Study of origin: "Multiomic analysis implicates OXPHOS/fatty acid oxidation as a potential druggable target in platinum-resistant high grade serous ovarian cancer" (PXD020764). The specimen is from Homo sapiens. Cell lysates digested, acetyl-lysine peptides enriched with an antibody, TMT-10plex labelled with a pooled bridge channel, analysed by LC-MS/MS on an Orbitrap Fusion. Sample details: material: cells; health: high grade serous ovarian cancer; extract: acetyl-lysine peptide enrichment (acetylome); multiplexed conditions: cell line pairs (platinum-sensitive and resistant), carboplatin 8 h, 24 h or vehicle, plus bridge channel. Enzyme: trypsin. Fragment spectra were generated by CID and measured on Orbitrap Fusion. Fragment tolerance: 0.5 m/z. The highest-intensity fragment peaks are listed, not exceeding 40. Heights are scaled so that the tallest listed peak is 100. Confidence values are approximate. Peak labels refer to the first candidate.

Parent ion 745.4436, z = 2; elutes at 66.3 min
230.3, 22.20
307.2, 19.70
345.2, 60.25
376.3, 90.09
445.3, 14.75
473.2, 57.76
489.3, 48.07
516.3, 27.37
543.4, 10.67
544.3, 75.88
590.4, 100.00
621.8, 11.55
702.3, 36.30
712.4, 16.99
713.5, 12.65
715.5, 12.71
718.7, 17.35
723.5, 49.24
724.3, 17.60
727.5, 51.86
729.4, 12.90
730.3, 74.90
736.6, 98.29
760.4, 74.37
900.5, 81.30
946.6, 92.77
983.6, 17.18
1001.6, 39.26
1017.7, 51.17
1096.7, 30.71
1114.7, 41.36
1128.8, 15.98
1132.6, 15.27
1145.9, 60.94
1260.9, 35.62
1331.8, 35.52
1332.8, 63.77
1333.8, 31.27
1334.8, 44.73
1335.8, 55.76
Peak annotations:
b1	345.2
y1	376.3
a2	445.3
b2	473.2
y2	489.3
a3	516.3
b3	544.3
y3	590.4
b4-H2O	712.4
b4	730.3
prec-H2O 2+	736.6
y4	760.4
b5	900.5
y5	946.6
b6-H2O	983.6
b6	1001.6
y6	1017.7
b7	1114.7
First choice: [TMT6plex]-DQAWK[Acetyl]TLK[TMT6plex] - 99%
PTMs: a TMT 6/10/11-plex tag on the N-terminus, acetylation on K5 and a TMT 6/10/11-plex tag on K8
Elemental formula: C63[13C]8H114N14[15N]2O18
Calculated mass: 1488.8706 Da
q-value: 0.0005